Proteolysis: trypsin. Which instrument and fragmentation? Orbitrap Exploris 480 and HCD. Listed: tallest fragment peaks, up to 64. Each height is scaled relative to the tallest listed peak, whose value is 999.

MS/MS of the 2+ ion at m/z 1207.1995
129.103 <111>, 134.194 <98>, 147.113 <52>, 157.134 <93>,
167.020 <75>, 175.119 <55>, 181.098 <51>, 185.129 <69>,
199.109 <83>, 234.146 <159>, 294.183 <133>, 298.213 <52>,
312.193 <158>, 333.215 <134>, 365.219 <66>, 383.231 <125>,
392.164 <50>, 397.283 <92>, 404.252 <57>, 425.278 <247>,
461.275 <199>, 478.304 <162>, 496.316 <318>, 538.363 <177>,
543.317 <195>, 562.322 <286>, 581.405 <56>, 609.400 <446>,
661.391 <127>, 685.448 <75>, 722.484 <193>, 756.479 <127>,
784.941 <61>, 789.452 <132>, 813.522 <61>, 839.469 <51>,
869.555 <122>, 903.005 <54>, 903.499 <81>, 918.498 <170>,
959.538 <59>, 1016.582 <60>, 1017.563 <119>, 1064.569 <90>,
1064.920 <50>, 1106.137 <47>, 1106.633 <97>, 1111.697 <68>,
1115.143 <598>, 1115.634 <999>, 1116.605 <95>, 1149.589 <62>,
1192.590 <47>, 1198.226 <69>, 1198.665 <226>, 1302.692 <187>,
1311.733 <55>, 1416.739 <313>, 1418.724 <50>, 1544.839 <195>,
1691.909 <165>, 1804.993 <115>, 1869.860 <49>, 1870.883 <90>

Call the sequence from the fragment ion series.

The precursor's neutral mass is 2412.384 Da, given m/z 1207.1995 and charge 2+.

y series from the C-terminal end, starting value H2O + H+ (19.018):
y1 147.113: +128.095 = K
y2 234.146: +87.033 = S
y3 333.215: +99.069 = V
y4 404.252: +71.037 = A
y5 461.275: +57.023 = G
y6 562.322: +101.047 = T
y7 661.391: +99.069 = V
y8 789.452: +128.061 = Q
y9 918.498: +129.046 = E
y10 1017.563: +99.065 = V
y(n) 1302.692: +285.129 = perhaps E + R, or V + W (order unknown)
y(n) 1416.739: +114.047 = N
y(n) 1544.839: +128.100 = K
y(n) 1691.909: +147.070 = F
y(n) 1804.993: +113.084 = L/I
End of the y ladder to MH+: 608.40 = unidentified residues

Stepping through the b ions from the N-terminus, beginning from a proton (1.007):
b2 185.129: +184.122 = perhaps A + L/I (order unknown)
b4 383.231: +198.102 = perhaps P + T (order unknown)
b5 496.316: +113.085 = L/I
b6 609.400: +113.084 = L/I
b7 722.484: +113.084 = L/I
b8 869.555: +147.071 = F
b10 1111.697: +242.142 = perhaps E + L/I, or K + N (order unknown)

Result: (184.122 Da)(198.102 Da)LLLFKN(285.129 Da)VEQVTGAVSK, incomplete where a mass is shown. L stands for leucine or isoleucine, which have the same mass.

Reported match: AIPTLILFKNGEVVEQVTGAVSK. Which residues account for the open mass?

AI weighs 184.121, for the gap of 184.122.
PT weighs 198.100, for the gap of 198.102.
GEV weighs 285.132, for the gap of 285.129.
Total: 2412.363 Da calculated, 2412.384 Da from the precursor.

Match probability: 99%
Peak identities:
y1 147.113
y2 234.146
y3 333.215
y4 404.252
y5 461.275
y6 562.322
y7 661.391
y8 789.452
y9 918.498
y10 1017.563
y13 1302.692
y14 1416.739
y15 1544.839
y16 1691.909
y17 1804.993
y17^2 903.005
y18^2 959.538
y21^2 1115.143
b2 185.129
b4 383.231
b5 496.316
b6 609.400
b7 722.484
b8 869.555
b10 1111.697
y1-H2O 129.103
y21-H2O^2 1106.137
b4-H2O 365.219
b5-H2O 478.304
a2 157.134
a6 581.405
internal PT-H2O 181.098
internal PT 199.109
internal IPT-H2O 294.183
internal IPT 312.193
internal IPTL 425.278
internal PTLIL 538.363
y17^2 M+1 903.499
y21-H2O^2 M+1 1106.633